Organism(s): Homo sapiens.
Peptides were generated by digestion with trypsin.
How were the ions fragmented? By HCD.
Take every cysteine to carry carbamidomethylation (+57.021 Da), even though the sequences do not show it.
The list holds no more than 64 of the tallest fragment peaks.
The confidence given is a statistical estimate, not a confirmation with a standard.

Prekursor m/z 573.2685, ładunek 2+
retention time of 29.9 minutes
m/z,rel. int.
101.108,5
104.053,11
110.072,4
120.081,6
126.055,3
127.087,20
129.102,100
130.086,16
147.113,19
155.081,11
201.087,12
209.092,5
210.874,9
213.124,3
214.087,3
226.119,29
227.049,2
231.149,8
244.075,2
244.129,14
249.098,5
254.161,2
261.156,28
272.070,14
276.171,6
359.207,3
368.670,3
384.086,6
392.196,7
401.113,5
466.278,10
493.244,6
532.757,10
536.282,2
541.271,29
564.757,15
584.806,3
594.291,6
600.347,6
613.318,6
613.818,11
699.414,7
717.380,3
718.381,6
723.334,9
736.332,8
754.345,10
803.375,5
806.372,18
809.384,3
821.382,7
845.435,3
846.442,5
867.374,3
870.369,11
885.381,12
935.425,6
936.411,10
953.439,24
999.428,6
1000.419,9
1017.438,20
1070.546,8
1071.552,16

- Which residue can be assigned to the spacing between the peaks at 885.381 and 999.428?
  The gap equals 114.047 and corresponds to asparagine (N), which has a residue mass of 114.043.

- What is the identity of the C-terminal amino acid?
  Lysine, K.

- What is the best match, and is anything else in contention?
  #1 KFM(ox)ETTMNK, probability 0.99

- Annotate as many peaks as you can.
  * 147.11 = y1+
* 261.16 = y2+
* 392.20 = y3+
* 493.24 = y4+
* 594.29 = y5+
* 723.33 = y6+
* 870.37 = y7+
* 1017.44 = y8+
* 276.17 = b2+
* 754.35 = b6+
* 885.38 = b7+
* 999.43 = b8+
* 129.10 = y1-H2O+
* 130.09 = y1-NH3+
* 244.13 = y2-NH3+
* 806.37 = y7-CH4SO+
* 953.44 = y8-CH4SO+
* 1000.42 = y8-NH3+
* 359.21 = b3-CH4SO+
* 736.33 = b6-H2O+
* 368.67 = b6-H2O++
* 821.38 = b7-CH4SO+
* 867.37 = b7-H2O+
* 935.43 = b8-CH4SO+
* 101.11 = a1+
* 541.27 = precursor-CH4SO++
* 564.76 = precursor-NH3++
* 104.05 = imm. M
* 120.08 = imm. F

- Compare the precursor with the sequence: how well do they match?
  Theoretical m/z = 573.2701, thus error = -2.8 ppm.

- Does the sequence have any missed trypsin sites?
  1, namely after K1.

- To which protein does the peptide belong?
  Guanylate-binding protein 6 (GBP6, Q6ZN66), residues 382 to 390.

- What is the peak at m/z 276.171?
  You are looking at b2+ at m/z 276.171, which corresponds to the first 2 residues (KF), charge 1+.